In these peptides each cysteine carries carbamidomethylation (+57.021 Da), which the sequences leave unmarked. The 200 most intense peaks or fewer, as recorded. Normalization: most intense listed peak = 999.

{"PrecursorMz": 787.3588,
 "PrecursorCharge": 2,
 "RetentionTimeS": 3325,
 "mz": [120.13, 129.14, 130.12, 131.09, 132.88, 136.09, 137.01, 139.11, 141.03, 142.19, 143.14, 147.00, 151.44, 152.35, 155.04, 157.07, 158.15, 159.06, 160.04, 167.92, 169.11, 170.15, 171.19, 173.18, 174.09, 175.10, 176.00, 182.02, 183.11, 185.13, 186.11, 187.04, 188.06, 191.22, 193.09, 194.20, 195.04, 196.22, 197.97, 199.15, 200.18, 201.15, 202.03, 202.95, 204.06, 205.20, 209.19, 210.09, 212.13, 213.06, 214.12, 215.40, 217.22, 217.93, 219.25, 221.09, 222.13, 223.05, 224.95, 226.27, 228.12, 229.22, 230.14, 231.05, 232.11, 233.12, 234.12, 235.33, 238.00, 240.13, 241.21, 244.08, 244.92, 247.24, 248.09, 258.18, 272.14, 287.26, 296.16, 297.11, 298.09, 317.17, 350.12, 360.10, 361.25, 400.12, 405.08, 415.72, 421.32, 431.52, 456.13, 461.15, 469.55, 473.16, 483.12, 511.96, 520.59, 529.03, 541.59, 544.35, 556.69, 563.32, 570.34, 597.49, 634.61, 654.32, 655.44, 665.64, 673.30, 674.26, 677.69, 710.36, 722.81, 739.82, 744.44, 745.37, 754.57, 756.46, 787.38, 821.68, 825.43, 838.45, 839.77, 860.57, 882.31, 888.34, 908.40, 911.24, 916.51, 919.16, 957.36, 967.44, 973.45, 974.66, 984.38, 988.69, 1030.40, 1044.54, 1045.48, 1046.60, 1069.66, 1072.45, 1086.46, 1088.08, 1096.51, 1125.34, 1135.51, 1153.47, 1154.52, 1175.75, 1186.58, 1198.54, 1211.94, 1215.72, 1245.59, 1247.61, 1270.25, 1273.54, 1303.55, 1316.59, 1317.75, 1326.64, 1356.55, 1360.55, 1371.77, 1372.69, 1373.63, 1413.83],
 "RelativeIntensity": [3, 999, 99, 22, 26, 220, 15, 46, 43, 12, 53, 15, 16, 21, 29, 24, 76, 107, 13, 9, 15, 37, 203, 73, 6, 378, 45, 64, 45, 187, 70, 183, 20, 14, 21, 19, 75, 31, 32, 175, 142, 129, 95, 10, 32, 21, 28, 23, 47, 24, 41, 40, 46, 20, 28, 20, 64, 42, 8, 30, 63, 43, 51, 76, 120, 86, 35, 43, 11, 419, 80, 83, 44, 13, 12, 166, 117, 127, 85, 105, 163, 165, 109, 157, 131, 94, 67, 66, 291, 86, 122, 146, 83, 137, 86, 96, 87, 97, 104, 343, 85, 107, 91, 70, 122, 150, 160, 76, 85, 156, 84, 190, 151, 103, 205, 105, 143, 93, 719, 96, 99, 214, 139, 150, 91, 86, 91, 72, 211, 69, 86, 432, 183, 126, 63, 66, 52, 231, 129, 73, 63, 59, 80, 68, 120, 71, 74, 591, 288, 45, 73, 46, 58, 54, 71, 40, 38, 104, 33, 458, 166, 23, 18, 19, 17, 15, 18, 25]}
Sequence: EKYGEEQFMAWR [0.99]
Mods: none; Elemental formula: C71H100N18O21S; Precursor mass error: -0.0 ppm; Share of listed intensity explained: 28%; Protein: 2,3-bisphosphoglycerate-dependent phosphoglycerate mutase (gpmA, A0QR00); Location: 103-114; Neutral mass: 1572.703 Da; Order not fixed by the main ion series: M9-A10
Peak annotations: y9 1153.47, y10 1316.59, y7 967.44, b2-H2O 240.13, y1 175.10, b3 421.32, y9 iso1 1154.52, Y immonium 136.09, y6 838.45, y5 710.36, b2 258.18, y10 iso1 1317.75, y11^2+ 722.81, b4-NH3 461.15, y2 361.25, y8 1096.51, W immonium 159.06, y4 563.32, y1-NH3 158.15, y9-H2O 1135.51, a2 230.14, y1-H2O 157.07, F immonium 120.13

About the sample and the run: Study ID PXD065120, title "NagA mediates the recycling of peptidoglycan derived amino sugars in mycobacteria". Sample source (organism): Mycolicibacterium smegmatis. Recorded for this sample: material: whole cells; medium: Middlebrook 7H9; time: mid-exponential phase (OD600 0.8); genotype: nagA deletion mutant. The peptides result from digestion with trypsin. Data acquired on Orbitrap Fusion. Low-resolution MS/MS; allow 0.5 m/z on fragment masses.